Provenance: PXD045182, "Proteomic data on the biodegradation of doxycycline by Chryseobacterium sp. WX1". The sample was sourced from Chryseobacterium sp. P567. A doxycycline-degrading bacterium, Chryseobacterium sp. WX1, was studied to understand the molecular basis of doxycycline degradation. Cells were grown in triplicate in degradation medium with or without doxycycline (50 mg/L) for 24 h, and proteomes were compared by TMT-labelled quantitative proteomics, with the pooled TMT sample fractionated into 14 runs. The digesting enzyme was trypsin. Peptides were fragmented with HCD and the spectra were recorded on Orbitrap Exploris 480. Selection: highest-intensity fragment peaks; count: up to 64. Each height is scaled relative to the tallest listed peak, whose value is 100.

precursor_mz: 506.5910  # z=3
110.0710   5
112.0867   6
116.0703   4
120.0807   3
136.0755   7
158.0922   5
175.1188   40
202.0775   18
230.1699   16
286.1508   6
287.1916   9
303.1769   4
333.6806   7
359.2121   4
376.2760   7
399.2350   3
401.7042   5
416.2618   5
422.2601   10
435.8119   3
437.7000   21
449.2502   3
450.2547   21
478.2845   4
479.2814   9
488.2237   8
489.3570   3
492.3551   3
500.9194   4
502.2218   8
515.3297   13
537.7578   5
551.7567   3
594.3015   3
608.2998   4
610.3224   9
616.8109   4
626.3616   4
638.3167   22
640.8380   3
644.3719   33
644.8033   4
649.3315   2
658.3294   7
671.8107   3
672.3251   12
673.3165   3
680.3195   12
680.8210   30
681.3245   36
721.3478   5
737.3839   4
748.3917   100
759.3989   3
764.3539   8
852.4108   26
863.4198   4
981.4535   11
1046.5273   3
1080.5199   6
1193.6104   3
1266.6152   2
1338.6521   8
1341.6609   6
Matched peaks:
- Imm-R-NH3, 112.0867
- Imm-Y, 136.0755
- y1-NH3, 158.0922
- y1, 175.1188
- tag ion, 230.1699
- y2-NH3, 286.1508
- b1, 287.1916
- y2, 303.1769
- y3-NH3, 399.2350
- y3, 416.2618
- a2, 422.2601
- b2, 450.2547
- a3, 479.2814
- precursor-NH3+++, 500.9194
- y4, 515.3297
- a4, 610.3224
- y5-H2O, 626.3616
- b4, 638.3167
- y5, 644.3719
- b5, 737.3839
- y6-NH3, 764.3539
- y7-NH3, 863.4198
Interpretation: [TMT6plex]-GYGMVDEVLQR with a sodium ion in place of a proton (+21.982 Da); the site is not settled (confidence 90%)
Observed mass: 1516.751 Da